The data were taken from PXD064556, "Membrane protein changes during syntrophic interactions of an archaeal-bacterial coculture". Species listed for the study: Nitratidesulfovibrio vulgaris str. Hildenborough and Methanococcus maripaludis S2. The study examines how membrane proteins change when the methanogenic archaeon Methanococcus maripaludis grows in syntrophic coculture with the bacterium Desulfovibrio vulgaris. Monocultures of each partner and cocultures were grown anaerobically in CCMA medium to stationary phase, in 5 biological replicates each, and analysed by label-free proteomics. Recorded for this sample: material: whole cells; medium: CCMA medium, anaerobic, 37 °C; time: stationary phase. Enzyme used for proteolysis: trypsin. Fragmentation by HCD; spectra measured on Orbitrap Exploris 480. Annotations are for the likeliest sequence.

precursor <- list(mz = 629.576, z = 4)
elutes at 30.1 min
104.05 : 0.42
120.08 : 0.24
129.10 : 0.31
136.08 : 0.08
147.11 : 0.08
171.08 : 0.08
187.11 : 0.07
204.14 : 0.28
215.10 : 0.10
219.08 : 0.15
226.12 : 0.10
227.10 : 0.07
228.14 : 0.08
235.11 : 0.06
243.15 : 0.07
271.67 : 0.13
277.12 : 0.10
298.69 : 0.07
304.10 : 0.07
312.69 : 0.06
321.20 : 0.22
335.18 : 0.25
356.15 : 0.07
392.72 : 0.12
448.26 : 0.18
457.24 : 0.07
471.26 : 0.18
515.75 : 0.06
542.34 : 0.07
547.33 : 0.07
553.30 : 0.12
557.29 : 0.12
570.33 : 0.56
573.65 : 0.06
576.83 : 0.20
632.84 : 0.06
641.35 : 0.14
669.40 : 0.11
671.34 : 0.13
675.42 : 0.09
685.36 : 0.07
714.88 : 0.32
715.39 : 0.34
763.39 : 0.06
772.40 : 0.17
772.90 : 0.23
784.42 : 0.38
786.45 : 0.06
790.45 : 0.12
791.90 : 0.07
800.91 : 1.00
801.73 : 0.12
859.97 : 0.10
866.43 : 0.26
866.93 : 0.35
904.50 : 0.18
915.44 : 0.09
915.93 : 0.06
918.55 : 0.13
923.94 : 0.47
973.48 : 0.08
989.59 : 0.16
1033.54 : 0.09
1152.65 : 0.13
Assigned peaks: {"147.11": "y1", "204.14": "y2", "335.18": "y3", "448.26": "y4", "547.33": "y5", "675.42": "y6", "790.45": "y7", "918.55": "y8", "989.59": "y9", "1152.65": "y10", "576.83": "y10++", "641.35": "y11++", "714.88": "y12++", "772.40": "y13++", "800.91": "y14++", "866.43": "y15++", "923.94": "y16++", "973.48": "y17++", "228.14": "b2", "471.26": "b4", "570.33": "b5", "669.40": "b6", "784.42": "b7", "392.72": "b7++", "129.10": "y1-H2O", "187.11": "y2-NH3", "791.90": "y14-H2O++", "553.30": "b5-NH3", "215.10": "internal-DV", "235.11": "internal-YA", "243.15": "internal-NK", "277.12": "internal-FE", "304.10": "internal-DMG", "457.24": "internal-NKDV", "104.05": "M immonium", "120.08": "F immonium", "136.08": "Y immonium", "715.39": "y12++ isotope", "772.90": "y13++ isotope", "866.93": "y15++ isotope"}
Candidate peptides: {"LNKDVVDMGDFEYAKDKVLMGK": 0.99}
PTMs: none; Intensity explained: 78%; Bond coverage: 19 of 21; Organism: Nitratidesulfovibrio vulgaris